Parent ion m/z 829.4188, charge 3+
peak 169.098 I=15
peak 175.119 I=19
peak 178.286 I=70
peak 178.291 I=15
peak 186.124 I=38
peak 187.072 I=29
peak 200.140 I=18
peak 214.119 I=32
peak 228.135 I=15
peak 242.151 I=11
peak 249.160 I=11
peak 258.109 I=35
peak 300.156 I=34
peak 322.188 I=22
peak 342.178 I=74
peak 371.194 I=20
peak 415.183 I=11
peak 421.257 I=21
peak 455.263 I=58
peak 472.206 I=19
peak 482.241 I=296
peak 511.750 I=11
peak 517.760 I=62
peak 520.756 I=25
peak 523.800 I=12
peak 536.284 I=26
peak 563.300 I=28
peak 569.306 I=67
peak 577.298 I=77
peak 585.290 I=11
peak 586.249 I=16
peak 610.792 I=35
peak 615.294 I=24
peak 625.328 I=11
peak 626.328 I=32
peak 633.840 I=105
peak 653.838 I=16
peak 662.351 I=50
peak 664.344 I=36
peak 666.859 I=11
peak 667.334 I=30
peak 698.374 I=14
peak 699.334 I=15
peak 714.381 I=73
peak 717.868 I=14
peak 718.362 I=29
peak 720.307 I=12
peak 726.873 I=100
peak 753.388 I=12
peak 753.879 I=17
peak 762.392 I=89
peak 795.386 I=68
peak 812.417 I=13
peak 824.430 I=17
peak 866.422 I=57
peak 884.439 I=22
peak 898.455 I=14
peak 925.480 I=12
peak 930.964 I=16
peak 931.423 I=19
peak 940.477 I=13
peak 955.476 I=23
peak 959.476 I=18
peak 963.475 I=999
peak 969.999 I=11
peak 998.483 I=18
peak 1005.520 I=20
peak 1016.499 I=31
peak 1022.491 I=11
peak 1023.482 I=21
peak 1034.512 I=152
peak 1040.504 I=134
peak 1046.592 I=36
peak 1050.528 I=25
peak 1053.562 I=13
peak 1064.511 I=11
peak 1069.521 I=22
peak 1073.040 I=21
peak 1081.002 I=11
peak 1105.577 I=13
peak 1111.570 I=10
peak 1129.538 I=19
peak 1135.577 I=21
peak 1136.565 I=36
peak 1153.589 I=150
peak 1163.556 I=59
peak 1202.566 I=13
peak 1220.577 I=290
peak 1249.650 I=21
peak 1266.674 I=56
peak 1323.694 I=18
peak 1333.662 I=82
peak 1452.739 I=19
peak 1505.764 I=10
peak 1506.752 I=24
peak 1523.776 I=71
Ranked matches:
1) NVQLNGPTTDIIGEAPAMQDVFR	99%
Formula: C107H172N30O36S
Calculated monoisotopic mass: 2485.2271 Da
Precursor error: +3.0 ppm
Bonds covered: 20 of 22
From protein: DNA-binding transcriptional regulator NtrC (glnG, P0AFB9)
Taxon: Escherichia coli
Order not shown by the fragments: N1-V2, P7-T8
Ion assignments: {"internal-AP": 169.098, "y1": 175.119, "a2": 186.124, "internal-GE": 187.072, "internal-VQ-CO": 200.140, "b2": 214.119, "internal-VQ": 228.135, "internal-QL": 242.151, "internal-GEA": 258.109, "internal-PTT": 300.156, "y2": 322.188, "b3": 342.178, "internal-IGEA": 371.194, "internal-PTTD": 415.183, "y3": 421.257, "b4": 455.263, "y8^2+": 482.241, "y9^2+": 517.760, "y4": 536.284, "b5": 569.306, "y11^2+": 610.792, "b6": 626.328, "y5": 664.344, "y12^2+": 667.334, "y6": 795.386, "b8": 824.430, "y7": 866.422, "b9": 925.480, "y17^2+": 930.964, "y18^2+": 959.476, "y8": 963.475, "y19^2+": 1016.499, "b10-H2O": 1022.491, "b10-NH3": 1023.482, "y9": 1034.512, "b10": 1040.504, "y20^2+": 1073.040, "b11-H2O": 1135.577, "b11-NH3": 1136.565, "b11": 1153.589, "y10": 1163.556, "y11-H2O": 1202.566, "y11": 1220.577, "b12-NH3": 1249.650, "b12": 1266.674, "b13": 1323.694, "y12": 1333.662, "b14": 1452.739, "b15-H2O": 1505.764, "b15-NH3": 1506.752, "b15": 1523.776}

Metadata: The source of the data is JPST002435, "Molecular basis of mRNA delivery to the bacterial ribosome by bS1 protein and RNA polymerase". The biological material was derived from Escherichia coli. Sample details: fraction: peptide SEC fraction 8. The protein sample was treated with trypsin for digestion. Measured on Orbitrap Fusion Lumos (HCD).